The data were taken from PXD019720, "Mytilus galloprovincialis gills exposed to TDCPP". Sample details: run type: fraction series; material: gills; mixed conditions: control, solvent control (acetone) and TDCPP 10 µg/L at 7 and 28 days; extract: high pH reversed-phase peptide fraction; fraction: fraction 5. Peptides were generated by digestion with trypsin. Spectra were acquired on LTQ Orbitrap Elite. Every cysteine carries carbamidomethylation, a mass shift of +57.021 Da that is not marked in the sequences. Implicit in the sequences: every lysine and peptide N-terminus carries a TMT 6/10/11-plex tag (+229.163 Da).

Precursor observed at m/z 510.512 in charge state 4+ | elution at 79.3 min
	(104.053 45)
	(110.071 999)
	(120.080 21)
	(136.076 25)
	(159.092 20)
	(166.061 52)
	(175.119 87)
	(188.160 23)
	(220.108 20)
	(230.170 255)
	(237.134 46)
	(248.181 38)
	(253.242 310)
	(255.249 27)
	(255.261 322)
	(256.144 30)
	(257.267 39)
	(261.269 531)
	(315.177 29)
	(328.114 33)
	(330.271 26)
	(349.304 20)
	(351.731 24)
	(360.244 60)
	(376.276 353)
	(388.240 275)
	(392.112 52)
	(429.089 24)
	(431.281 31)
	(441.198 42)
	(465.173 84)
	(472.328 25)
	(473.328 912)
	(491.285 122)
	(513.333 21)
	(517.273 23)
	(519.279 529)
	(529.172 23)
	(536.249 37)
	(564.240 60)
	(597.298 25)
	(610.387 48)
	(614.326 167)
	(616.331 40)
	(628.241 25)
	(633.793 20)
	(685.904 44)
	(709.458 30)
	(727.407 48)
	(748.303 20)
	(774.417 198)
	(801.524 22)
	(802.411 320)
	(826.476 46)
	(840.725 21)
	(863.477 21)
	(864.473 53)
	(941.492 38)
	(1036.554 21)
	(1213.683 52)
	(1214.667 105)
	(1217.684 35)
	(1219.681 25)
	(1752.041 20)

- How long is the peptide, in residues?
  Residue count: 13.

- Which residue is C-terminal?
  K (lysine).

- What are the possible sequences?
  GTMPWHM(ox)EDVHPK
Reliability: secure, 99%

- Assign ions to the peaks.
  104.05 (M immonium), 110.07 (H immonium), 159.09 (W immonium), 230.17 (tag ion), 237.13 (VH internal), 360.24 (a2), 376.28 (y1), 388.24 (b2), 392.11 (M(ox)ED internal), 473.33 (y2), 491.29 (a3), 519.28 (b3), 529.17 (HM(ox)ED internal), 610.39 (y3), 616.33 (b4), 709.46 (y4), 774.42 (a5), 802.41 (b5)